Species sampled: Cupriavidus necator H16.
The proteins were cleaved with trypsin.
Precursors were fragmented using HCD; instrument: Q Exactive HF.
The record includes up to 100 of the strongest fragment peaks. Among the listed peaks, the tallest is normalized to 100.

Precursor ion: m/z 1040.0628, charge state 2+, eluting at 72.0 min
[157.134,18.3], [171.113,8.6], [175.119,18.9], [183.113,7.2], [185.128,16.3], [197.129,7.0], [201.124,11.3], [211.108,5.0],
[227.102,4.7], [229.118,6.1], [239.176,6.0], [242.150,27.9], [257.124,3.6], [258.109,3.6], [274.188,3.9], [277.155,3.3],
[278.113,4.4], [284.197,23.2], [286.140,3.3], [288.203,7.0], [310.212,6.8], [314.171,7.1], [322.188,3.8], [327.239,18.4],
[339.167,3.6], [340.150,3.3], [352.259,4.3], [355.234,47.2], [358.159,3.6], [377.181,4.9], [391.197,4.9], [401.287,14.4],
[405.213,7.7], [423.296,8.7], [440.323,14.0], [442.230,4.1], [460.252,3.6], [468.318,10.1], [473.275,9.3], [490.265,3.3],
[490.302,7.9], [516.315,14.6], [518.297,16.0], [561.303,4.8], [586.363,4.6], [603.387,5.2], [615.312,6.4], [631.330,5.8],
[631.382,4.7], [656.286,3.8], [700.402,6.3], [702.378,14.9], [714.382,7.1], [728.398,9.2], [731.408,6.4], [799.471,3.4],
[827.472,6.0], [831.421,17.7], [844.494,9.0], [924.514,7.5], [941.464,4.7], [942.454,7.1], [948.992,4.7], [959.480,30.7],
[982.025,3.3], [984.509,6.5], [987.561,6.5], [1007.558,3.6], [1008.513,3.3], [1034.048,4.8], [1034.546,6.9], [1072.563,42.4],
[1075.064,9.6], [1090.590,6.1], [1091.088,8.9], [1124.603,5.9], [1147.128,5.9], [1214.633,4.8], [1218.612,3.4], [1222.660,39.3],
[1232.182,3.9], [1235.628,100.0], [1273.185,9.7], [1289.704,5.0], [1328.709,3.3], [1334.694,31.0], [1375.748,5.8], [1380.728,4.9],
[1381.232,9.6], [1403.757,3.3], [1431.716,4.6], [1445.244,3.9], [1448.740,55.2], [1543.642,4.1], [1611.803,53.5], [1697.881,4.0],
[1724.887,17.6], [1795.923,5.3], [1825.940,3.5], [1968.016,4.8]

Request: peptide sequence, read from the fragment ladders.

The precursor ion at m/z 1040.0628 carries charge 2+, so its neutral mass is 2078.111 Da.

Reading from the C-terminal end, the y series starts at water plus a proton (19.018):
y1 175.119: +156.101 = R
y2 288.203: +113.084 = L/I
y3 401.287: +113.084 = L/I
y4 516.315: +115.028 = D
y(n) 702.378: +186.063 = a gap that may be W, or A + D, or E + G (this step gives no order)
y(n) 831.421: +129.043 = E
y(n) 959.480: +128.059 = Q
y(n) 1072.563: +113.083 = L/I
y(n) 1235.628: +163.065 = Y
y(n) 1334.694: +99.066 = V
y(n) 1448.740: +114.046 = N
y(n) 1611.803: +163.063 = Y
y(n) 1724.887: +113.084 = L/I
y(n) 1795.923: +71.036 = A
MH+ exceeds the last y ion by 283.20, corresponding to residues not identified by this step

b ladder, read from the N-terminal end, beginning with a proton (1.007):
b2 171.113: +170.106 = a gap that may be A + V, or G + L/I (this step gives no order)
b3 284.197: +113.084 = L/I
b4 355.234: +71.037 = A
b5 468.318: +113.084 = L/I
b6 631.382: +163.064 = Y
b8 844.494: +213.112 = a gap that may be G + R, or N + V (this step gives no order)
b9 1007.558: +163.064 = Y

From these steps alone: [gap 170.106]LALYNVYLQE[gap 186.063]DLLR. L = Leu or Ile.

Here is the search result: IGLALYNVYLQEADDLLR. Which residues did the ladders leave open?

170.106 Da is IG, whose residues add up to 170.106.
186.063 Da is AD, whose residues add up to 186.064.
The peptide's calculated mass is 2078.105 Da.

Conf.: very high, 99%
Annotated peaks:
157.134	internal-LA-28
171.113	b2
175.119	y1
185.128	internal-LA
201.124	internal-DL-28
229.118	internal-DL
242.150	internal-LQ
258.109	internal-QE
277.155	internal-LY
278.113	internal-YN
284.197	b3
288.203	y2
327.239	a4
355.234	b4
377.181	internal-YNV
391.197	internal-LYN
401.287	y3
405.213	internal-YLQ
440.323	a5
442.230	internal-LQEA
468.318	b5
490.265	internal-LYNV
516.315	y4
603.387	a6
631.382	b6
702.378	y6
728.398	b7-17
827.472	b8-17
831.421	y7
844.494	b8
941.464	y8-18
942.454	y8-17
959.480	y8
1007.558	b9
1072.563	y9
1235.628	y10
1334.694	y11
1431.716	y12-17
1448.740	y12
1611.803	y13
1724.887	y14
1795.923	y15